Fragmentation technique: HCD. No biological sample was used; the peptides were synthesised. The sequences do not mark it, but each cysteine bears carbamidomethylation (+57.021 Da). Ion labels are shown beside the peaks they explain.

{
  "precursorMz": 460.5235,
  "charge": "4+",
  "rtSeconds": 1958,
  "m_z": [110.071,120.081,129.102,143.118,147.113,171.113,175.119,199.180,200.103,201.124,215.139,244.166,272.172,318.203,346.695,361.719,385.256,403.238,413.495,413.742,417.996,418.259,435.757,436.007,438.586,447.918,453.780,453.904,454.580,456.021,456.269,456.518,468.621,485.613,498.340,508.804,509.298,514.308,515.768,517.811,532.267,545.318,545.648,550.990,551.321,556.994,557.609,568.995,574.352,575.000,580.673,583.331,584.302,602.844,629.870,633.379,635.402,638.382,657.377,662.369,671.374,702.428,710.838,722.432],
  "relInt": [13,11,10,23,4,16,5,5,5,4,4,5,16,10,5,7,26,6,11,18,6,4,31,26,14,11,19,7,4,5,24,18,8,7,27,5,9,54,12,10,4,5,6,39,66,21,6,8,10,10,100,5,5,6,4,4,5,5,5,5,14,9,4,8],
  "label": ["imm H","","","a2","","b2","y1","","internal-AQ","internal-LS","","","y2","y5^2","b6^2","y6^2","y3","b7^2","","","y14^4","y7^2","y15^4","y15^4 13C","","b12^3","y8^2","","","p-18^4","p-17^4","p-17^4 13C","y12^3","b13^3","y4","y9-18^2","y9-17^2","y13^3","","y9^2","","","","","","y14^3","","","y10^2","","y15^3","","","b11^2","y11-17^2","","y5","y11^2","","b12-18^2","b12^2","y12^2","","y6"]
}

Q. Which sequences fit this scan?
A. VAQHKQLQALSHLLPR
Match confidence: 99%